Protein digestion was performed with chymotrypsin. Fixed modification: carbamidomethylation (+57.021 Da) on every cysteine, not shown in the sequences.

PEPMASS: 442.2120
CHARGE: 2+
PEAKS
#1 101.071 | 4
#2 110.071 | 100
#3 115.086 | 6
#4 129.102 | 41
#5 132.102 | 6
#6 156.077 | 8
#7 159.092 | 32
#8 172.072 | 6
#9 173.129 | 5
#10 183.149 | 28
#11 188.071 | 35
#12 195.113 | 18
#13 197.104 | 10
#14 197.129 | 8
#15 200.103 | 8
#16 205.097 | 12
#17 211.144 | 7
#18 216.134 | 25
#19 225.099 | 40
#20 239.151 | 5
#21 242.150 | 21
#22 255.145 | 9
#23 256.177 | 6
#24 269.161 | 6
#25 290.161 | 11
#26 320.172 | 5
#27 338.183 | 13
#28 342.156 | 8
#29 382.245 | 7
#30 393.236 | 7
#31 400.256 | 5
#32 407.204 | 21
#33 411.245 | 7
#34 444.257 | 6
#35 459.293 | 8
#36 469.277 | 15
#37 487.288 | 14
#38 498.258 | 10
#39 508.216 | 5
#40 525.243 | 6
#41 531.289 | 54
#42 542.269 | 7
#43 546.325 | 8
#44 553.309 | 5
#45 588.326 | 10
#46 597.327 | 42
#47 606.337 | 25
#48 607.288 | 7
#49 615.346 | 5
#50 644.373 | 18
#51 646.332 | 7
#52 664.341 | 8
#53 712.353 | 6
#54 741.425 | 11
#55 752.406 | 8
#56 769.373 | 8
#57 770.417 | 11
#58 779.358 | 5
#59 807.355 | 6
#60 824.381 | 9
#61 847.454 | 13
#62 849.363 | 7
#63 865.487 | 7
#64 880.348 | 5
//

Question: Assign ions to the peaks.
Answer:
110.071	imm. H
159.092	imm. W
172.072	b2+
205.097	y1+
342.156	y2+
393.236	internal-VRH
498.258	y3+
525.243	b5-NH3+
542.269	b5+
597.327	y4+
712.353	y5+
769.373	y6+

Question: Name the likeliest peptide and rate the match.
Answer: NGDVRHW (almost certain)